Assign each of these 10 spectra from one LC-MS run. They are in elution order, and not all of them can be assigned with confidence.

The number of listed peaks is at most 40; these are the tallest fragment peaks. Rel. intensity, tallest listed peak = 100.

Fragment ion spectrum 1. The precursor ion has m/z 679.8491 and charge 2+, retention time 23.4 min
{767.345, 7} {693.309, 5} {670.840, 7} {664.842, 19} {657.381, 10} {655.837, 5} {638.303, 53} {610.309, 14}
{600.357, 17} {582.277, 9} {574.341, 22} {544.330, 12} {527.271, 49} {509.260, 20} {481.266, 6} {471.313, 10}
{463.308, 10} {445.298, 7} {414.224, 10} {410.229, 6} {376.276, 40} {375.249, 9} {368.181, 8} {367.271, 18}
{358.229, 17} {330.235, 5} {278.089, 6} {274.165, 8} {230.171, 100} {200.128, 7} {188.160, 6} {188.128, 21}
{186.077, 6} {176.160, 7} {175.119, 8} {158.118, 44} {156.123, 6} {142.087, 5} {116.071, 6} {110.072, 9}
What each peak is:
230.171: whole tag
330.235: a1
358.229: b1
376.276: y1
445.298: y2-H2O
463.308: y2
471.313: b2
574.341: y3-H2O
610.309: a3
638.303: b3
670.840: precursor-H2O²⁺
767.345: b4
Best match: [+229.1629]-QLEEESK[+229.1629] with a calcium ion in place of two protons (+37.947 Da); the site is not settled
Probability correct: 0.90

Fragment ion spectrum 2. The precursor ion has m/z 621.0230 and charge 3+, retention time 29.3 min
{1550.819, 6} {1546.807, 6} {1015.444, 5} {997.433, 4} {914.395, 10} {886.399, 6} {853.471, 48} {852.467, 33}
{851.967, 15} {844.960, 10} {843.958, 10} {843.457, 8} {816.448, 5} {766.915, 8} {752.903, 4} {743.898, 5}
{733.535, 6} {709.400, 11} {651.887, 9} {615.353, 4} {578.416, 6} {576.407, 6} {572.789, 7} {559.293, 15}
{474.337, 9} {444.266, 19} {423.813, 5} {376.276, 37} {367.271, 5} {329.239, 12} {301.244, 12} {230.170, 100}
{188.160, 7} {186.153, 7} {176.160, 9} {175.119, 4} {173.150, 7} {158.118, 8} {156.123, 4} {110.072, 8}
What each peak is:
230.170: whole tag
301.244: a1
329.239: b1
367.271: y2²⁺
376.276: y1
423.813: y3²⁺
444.266: b2
474.337: y4²⁺
559.293: b3
615.353: precursor-NH3³⁺
651.887: y7²⁺
709.400: y8²⁺
733.535: y2
766.915: y9²⁺
886.399: a6
914.395: b6
997.433: b7-H2O
1015.444: b7
Best match: [+229.1629]-VDDN[-17.0265]EETIK[+229.1629]K[+229.1629]
Probability correct: 0.70

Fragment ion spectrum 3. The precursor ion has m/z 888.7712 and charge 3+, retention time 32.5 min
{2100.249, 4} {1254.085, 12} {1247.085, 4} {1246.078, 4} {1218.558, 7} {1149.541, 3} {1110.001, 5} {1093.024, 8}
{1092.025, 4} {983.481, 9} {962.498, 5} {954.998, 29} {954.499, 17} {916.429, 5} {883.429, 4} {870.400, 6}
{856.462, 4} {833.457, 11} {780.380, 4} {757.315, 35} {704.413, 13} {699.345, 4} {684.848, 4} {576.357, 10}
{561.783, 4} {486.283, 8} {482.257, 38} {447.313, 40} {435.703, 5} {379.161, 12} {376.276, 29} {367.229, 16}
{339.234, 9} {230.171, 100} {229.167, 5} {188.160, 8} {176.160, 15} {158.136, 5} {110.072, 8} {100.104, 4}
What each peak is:
110.072: imm(H)
230.171: whole tag
339.234: a1
367.229: b1
376.276: y1
379.161: b4²⁺
435.703: b5²⁺
447.313: y2
482.257: b2
561.783: b7-NH3²⁺
576.357: y3
704.413: y4
757.315: b4
780.380: b10²⁺
833.457: y5
870.400: b5
916.429: b12²⁺
954.499: y13²⁺
954.998: y13²⁺ 13C
962.498: y6
983.481: b6
1092.025: y15²⁺
1149.541: y16²⁺
Best match: [+229.1629]-HDC[+57.0215]DLLREQYE[+14.0157]EEQEAK[+229.1629]
Probability correct: 0.80
Also possible: [+229.1629]-HDC[+57.0215]DLLRE[+14.0157]QYEEEQEAK[+229.1629] (prob. 0.05)

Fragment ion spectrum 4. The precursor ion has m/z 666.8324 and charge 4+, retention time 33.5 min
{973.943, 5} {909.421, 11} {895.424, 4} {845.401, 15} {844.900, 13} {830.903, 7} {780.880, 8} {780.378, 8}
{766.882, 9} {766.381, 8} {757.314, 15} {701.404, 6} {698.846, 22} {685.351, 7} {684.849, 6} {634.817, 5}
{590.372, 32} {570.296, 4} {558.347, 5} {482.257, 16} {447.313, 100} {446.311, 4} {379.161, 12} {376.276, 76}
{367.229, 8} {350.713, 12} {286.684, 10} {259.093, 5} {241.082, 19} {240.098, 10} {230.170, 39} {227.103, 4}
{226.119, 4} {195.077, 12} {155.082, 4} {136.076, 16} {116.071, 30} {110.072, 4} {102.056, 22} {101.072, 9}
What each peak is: no ion series assigned
Best match: none found

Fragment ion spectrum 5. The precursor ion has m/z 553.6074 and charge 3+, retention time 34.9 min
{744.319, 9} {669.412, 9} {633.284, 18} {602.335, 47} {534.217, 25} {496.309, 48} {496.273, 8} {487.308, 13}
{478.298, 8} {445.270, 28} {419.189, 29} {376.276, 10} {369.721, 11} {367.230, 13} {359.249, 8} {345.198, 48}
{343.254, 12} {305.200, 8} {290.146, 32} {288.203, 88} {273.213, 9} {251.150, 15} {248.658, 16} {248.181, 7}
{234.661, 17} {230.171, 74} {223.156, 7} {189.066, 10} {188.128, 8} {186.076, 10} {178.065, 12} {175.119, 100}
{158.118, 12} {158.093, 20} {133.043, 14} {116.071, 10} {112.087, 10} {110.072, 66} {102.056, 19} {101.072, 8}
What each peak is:
101.072: imm(Q)
102.056: imm(E)
110.072: imm(H)
112.087: imm(R-NH3)
133.043: imm(C(cam))
158.093: y1-NH3
175.119: y1
230.171: whole tag
248.658: b2²⁺
290.146: y2
305.200: b3²⁺
343.254: b1
369.721: b4²⁺
419.189: y3
478.298: b2-H2O
496.309: b2
534.217: y4
633.284: y5
744.319: y6-NH3
Best match: [+229.1629]-IH[+15.9949]LEC[+57.0215]QVDEDR
Probability correct: 0.75

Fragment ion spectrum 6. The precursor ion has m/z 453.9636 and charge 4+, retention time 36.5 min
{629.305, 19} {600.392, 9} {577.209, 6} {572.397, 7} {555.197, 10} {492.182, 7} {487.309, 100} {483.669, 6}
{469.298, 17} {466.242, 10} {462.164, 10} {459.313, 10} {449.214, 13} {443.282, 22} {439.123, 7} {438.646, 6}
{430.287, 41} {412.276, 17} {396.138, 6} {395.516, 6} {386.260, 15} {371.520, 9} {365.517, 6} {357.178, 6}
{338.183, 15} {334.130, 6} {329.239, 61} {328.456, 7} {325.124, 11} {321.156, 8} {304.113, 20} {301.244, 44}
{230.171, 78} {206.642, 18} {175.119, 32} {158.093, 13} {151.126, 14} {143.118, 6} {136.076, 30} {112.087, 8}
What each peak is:
112.087: imm(R-NH3)
136.076: imm(Y)
158.093: y1-NH3
175.119: y1
230.171: whole tag
301.244: a1
321.156: y2-NH3
329.239: b1
338.183: y2
412.276: b2-H2O
430.287: b2
449.214: y3-NH3
459.313: a3
466.242: y3
469.298: b3-H2O
483.669: y7-NH3²⁺
487.309: b3
492.182: y7²⁺
572.397: a4
600.392: b4
629.305: y4
Best match: [+229.1629]-VTGLTENSDYQYR with a calcium ion in place of two protons (+37.947 Da) (unlocalised)
Probability correct: 0.90

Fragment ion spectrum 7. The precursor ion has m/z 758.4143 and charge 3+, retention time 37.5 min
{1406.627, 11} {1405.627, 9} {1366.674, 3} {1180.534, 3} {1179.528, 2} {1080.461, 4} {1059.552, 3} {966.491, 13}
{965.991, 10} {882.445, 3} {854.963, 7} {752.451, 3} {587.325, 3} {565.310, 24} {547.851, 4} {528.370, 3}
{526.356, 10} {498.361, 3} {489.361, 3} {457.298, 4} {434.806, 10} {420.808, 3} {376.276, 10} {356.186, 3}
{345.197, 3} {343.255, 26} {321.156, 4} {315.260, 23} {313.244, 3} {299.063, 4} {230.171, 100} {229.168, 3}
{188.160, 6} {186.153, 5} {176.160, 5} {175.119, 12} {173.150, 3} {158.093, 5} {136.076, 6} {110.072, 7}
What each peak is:
136.076: imm(Y)
158.093: y1-NH3
175.119: y1
230.171: whole tag
315.260: a1
321.156: y2-NH3
343.255: b1
434.806: b4²⁺
526.356: PAK[+229.1629] internal
547.851: b6²⁺
565.310: y4
752.451: PAK[+229.1629]PE internal
854.963: b12²⁺
965.991: y15²⁺
966.491: y15²⁺ 13C
1080.461: y9
1179.528: y10
1180.534: y10 13C
1405.627: y12
1406.627: y12 13C
Best match: [+229.1629]-LPAK[+229.1629]PEVSSD[-18.0106]EDVQYR
Probability correct: 0.15
Also possible: [+229.1629]-LPAK[+229.1629]PEVSSDED[-18.0106]VQYR (prob. 0.15)

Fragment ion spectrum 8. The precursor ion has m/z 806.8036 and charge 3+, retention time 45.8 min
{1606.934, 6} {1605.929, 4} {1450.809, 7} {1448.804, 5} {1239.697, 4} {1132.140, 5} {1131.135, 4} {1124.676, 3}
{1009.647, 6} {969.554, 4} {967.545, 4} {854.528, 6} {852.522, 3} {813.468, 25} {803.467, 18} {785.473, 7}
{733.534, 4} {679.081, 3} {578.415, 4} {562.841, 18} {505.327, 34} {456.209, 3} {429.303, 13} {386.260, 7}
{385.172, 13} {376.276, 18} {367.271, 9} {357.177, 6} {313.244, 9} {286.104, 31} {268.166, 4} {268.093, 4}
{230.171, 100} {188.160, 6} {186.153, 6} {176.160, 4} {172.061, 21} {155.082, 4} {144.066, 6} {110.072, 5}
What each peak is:
230.171: whole tag
268.166: PGL internal
367.271: y2²⁺
376.276: y1
505.327: y4²⁺
562.841: y5²⁺
733.534: y2
785.473: a5
803.467: y10²⁺
813.468: b5
967.545: b7
1009.647: y4
1124.676: y5
1239.697: y6
1605.929: y10
1606.934: y10 13C
Best match: [+229.1629]-ANVAK[+100.0160]PGLVDDFEK[+229.1629]K[+229.1629]
Probability correct: 0.85
Calculated mass: 2417.3775 Da | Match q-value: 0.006

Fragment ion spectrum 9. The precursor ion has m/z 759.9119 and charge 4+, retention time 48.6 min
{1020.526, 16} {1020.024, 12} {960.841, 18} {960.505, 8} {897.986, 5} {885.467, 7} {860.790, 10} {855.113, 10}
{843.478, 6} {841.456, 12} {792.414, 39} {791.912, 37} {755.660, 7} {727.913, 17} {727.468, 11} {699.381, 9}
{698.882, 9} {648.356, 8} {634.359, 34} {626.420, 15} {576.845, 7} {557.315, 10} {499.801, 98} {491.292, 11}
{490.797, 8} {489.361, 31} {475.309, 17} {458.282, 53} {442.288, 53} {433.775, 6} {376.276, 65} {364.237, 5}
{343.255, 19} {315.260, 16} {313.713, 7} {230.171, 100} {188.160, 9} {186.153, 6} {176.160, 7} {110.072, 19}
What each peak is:
110.072: imm(H)
230.171: whole tag
313.713: y3²⁺
315.260: a1
343.255: b1
364.237: y4²⁺
376.276: y1
433.775: y5-NH3²⁺
442.288: y5²⁺
458.282: b2
489.361: y2
490.797: y6-H2O²⁺
491.292: y6-NH3²⁺
499.801: y6²⁺
557.315: y7²⁺
576.845: b5²⁺
626.420: y3
634.359: b6²⁺
648.356: b3
698.882: b7²⁺
699.381: b7²⁺ 13C
727.468: y4
727.913: y10²⁺
755.660: precursor-NH3⁴⁺
791.912: b9²⁺
792.414: b9²⁺ 13C
885.467: y13²⁺
897.986: b11²⁺
1020.024: b13²⁺
1020.526: b13²⁺ 13C
Best match: [+229.1629]-IDW[+3.9949]FK[+229.1629]DEADVLEDDRTHIK[+229.1629]
Probability correct: 0.90
Calculated mass: 3035.6173 Da | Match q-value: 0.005

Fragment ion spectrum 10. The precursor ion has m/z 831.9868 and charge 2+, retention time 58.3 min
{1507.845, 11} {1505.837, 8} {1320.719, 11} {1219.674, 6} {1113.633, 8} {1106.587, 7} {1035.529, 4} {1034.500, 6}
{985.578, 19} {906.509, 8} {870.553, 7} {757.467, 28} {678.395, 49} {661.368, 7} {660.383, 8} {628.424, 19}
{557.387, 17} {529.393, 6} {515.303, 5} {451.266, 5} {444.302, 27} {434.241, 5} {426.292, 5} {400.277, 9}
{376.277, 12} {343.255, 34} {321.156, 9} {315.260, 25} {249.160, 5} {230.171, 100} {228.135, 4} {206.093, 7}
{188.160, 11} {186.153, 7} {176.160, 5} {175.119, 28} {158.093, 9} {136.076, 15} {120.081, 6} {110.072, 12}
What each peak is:
136.076: imm(Y)
158.093: y1-NH3
175.119: y1
228.135: QV internal
230.171: whole tag
315.260: a1
321.156: y2-NH3
343.255: b1
426.292: b2-H2O
434.241: y3-NH3
444.302: b2
451.266: y3
529.393: a3
557.387: b3
628.424: b4
661.368: y5-NH3
678.395: y5
757.467: b5
870.553: b6
906.509: y7
985.578: b7
1106.587: y9
1113.633: b8
1219.674: y10
1320.719: y11
Best match: [+229.1629]-LTLAELN[+0.9840]QVLYR
Probability correct: 0.99
Calculated mass: 1661.9555 Da | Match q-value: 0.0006

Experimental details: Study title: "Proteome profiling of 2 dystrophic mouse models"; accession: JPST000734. This sample is of Mus musculus origin. Sample conditions: strain: C57BL/6 background; material: tibialis anterior muscle; health: mixed: healthy and Duchenne muscular dystrophy models; time: 80 weeks of age; multiplexed genotypes: wild type, mdx, mdx52 (3 mice each); fraction: IEF fraction 40. Proteins were cut into peptides with trypsin. Tandem mass spectra were obtained on Q Exactive by means of HCD fragmentation.